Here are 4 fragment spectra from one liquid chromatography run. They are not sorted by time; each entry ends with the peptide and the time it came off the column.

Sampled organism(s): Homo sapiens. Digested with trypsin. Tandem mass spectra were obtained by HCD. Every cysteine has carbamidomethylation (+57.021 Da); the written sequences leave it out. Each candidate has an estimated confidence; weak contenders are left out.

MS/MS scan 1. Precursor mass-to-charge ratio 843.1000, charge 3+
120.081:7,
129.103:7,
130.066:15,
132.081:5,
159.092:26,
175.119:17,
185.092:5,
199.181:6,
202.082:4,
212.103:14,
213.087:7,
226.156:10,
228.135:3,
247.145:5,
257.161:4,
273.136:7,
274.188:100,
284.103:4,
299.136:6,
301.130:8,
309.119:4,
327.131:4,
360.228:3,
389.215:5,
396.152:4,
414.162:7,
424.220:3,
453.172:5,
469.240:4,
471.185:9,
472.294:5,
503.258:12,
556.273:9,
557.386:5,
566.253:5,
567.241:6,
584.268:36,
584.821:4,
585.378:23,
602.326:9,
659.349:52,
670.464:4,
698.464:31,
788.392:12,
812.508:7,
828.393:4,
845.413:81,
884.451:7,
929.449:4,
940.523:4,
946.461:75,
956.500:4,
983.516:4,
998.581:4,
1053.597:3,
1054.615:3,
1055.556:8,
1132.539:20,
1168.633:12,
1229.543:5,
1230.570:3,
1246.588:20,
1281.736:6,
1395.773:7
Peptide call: DPNSGLPKFVLINWTGEGVNDVR - strong
What each peak is:
175.119: y1
274.188: y2
389.215: y3
503.258: y4
602.326: y5
659.349: y6
788.392: y7
845.413: y8
946.461: y9
1132.539: y10
1246.588: y11
213.087: b2
327.131: b3
414.162: b4
471.185: b5
584.268: b6
1055.556: b10
1168.633: b11
584.821: b11^2
1395.773: b13
257.161: y2-17
828.393: y8-17
309.119: b3-18
396.152: b4-18
453.172: b5-18
566.253: b6-18
567.241: b6-17
185.092: a2
299.136: a3
556.273: a6
202.082: int(NS)
212.103: int(PN)
226.156: int(PK)
228.135: int(IN)
247.145: int(FV)
273.136: int(NW-28)
301.130: int(NW)
360.228: int(FVL)
469.240: int(PNSGL)
472.294: int(PKFV)
585.378: int(PKFVL)
698.464: int(PKFVLI)
120.081: imm(F)
159.092: imm(W)
Elution time: 52.9 minutes

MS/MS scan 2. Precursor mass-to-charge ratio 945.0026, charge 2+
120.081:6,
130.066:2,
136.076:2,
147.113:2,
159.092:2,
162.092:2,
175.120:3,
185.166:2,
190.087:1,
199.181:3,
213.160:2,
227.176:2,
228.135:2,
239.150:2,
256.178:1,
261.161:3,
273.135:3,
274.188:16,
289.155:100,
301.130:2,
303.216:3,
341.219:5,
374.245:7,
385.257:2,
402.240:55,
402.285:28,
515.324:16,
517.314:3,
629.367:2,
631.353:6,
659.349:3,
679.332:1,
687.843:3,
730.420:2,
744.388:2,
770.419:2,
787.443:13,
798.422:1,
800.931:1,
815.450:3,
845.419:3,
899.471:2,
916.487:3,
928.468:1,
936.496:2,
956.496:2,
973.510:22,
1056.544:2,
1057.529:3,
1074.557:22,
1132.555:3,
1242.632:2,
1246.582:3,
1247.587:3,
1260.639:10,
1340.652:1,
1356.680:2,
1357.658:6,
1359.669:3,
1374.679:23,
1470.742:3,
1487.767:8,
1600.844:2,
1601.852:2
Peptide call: (+42.01)-FVLINWTGEGVNDVRK - very strong
What each peak is:
147.113: y1
303.216: y2
402.285: y3
517.314: y4
631.353: y5
730.420: y6
787.443: y7
1074.557: y10
1260.639: y11
1374.679: y12
687.843: y12^2
1487.767: y13
744.388: y13^2
1600.844: y14
800.931: y14^2
190.087: b1
289.155: b2
402.240: b3
515.324: b4
629.367: b5
815.450: b6
916.487: b7
973.510: b8
385.257: y3-17
770.419: y7-17
1056.544: y10-18
1057.529: y10-17
1242.632: y11-18
1356.680: y12-18
1357.658: y12-17
679.332: y12-17^2
1470.742: y13-17
798.422: b6-17
899.471: b7-17
956.496: b8-17
162.092: a1
261.161: a2
374.245: a3
936.496: p-17^2
185.166: int(VL-28)
199.181: int(LI-28)
213.160: int(VL)
227.176: int(LI)
228.135: int(IN)
256.178: int(VR)
273.135: int(NW-28)
301.130: int(NW)
341.219: int(LIN)
120.081: imm(F)
159.092: imm(W)
1601.852: y14 13C
Elution time: 58.4 minutes

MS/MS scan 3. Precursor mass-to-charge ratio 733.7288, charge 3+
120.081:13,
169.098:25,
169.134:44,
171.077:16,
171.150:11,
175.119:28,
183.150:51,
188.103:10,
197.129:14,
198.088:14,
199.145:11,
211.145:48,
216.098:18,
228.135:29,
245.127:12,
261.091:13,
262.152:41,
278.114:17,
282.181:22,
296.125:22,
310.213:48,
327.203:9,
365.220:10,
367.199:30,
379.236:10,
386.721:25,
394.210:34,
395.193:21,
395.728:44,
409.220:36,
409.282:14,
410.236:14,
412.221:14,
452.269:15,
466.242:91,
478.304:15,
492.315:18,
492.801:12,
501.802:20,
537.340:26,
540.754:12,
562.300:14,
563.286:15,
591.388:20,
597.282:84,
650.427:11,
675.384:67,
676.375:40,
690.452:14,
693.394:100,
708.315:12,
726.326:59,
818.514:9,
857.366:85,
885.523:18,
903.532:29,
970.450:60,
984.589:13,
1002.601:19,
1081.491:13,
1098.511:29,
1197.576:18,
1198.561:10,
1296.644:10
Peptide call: QSPVPALPIVVQLMEMGFSR - very strong
What each peak is:
175.119: y1
262.152: y2
409.220: y3
466.242: y4
597.282: y5
726.326: y6
857.366: y7
970.450: y8
1098.511: y9
1197.576: y10
1296.644: y11
216.098: b2
412.221: b4
693.394: b7
903.532: b9
1002.601: b10
245.127: y2-17
708.315: y6-18
1081.491: y9-17
540.754: y9-18^2
198.088: b2-18
296.125: b3-17
394.210: b4-18
395.193: b4-17
562.300: b6-18
563.286: b6-17
675.384: b7-18
885.523: b9-18
984.589: b10-18
188.103: a2
169.098: int(PA)
169.134: int(PV-28)
171.150: int(VV-28)
183.150: int(LP-28)
197.129: int(PV)
199.145: int(VV)
211.145: int(LP)
228.135: int(VQ)
261.091: int(ME)
282.181: int(PAL)
310.213: int(PIV)
327.203: int(VVQ)
365.220: int(PVPA)
379.236: int(PALP)
409.282: int(PIVV)
478.304: int(PVPAL)
537.340: int(PIVVQ)
591.388: int(PALPIV)
650.427: int(PIVVQL)
120.081: imm(F)
Elution time: 59.1 minutes

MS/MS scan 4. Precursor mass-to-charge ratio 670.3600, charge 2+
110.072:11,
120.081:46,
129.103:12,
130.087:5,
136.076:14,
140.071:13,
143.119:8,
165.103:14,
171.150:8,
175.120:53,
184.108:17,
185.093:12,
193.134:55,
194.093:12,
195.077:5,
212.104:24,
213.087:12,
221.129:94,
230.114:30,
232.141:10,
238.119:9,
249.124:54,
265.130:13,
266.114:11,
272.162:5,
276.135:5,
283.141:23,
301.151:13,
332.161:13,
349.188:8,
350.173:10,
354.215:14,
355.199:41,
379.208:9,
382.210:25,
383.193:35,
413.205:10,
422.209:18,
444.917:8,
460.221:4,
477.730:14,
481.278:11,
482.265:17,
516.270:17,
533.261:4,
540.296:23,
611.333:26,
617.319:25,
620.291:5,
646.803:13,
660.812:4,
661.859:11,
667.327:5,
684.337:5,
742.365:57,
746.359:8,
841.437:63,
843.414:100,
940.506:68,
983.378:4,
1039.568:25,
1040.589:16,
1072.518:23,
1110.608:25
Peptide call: QTAVVVMAHLDR - very strong
What each peak is:
175.120: y1
540.296: y4
611.333: y5
742.365: y6
841.437: y7
940.506: y8
1039.568: y9
1110.608: y10
230.114: b2
301.151: b3
212.104: b2-18
213.087: b2-17
283.141: b3-18
382.210: b4-18
383.193: b4-17
481.278: b5-18
482.265: b5-17
272.162: int(TAV)
110.072: imm(H)
Elution time: 34.4 minutes